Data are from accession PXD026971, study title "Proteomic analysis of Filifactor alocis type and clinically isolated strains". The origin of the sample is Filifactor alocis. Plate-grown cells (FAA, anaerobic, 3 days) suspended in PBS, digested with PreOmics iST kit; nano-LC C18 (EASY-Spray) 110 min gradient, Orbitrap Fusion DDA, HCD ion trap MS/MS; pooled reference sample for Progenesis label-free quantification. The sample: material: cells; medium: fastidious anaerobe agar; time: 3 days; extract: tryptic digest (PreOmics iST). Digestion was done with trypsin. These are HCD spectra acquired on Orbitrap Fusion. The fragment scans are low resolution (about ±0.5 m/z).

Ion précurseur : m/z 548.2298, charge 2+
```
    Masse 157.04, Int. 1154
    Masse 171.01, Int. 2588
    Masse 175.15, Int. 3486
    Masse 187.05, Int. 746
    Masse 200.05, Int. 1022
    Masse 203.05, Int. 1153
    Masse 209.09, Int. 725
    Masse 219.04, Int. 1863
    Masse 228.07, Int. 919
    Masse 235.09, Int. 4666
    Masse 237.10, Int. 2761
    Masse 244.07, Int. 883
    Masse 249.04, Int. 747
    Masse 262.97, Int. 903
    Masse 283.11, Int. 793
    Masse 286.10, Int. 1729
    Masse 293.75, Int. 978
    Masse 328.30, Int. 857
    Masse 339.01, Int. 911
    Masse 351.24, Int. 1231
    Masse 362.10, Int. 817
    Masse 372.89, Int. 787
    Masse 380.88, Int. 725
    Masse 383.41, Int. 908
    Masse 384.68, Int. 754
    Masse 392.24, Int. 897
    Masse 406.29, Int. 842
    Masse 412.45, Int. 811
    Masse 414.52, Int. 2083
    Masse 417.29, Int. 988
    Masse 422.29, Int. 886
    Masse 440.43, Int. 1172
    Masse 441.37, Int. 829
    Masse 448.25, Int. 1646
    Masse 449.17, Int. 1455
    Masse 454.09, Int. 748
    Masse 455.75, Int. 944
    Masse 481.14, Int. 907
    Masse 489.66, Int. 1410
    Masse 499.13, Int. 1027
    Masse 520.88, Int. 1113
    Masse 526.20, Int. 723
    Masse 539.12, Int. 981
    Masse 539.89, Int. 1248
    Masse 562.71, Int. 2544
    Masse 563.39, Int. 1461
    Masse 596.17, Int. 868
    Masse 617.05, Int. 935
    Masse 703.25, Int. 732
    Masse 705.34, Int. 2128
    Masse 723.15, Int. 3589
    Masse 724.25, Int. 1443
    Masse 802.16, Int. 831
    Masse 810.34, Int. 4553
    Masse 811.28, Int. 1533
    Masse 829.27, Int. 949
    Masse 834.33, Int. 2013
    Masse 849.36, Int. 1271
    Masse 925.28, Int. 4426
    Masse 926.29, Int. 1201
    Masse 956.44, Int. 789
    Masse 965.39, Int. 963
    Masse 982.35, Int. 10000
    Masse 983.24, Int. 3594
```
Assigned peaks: 175.15 -> y1 +R | 448.25 -> y3 +WS | 563.39 -> y4 +D | 723.15 -> y5 +C(cam) | 362.10 -> y5++ | 810.34 -> y6 +S | 925.28 -> y7 +D | 982.35 -> y8 +G | 171.01 -> b2 +LG | 286.10 -> b3 +D | 834.33 -> b7 | 157.04 -> y1-H2O | 454.09 -> y7-H2O++ | 965.39 -> y8-NH3 | 539.12 -> prec-H2O++ | 724.25 -> y5 isotope | 811.28 -> y6 isotope | 926.29 -> y7 isotope | 983.24 -> y8 isotope
Top hit: LGDSC(cam)DWSR
Estimated probability: 99%
Also possible: none found
Theoretical neutral mass: 1094.4451 Da
Protein's organism: Filifactor alocis
Precursor neutral mass: 1094.445 Da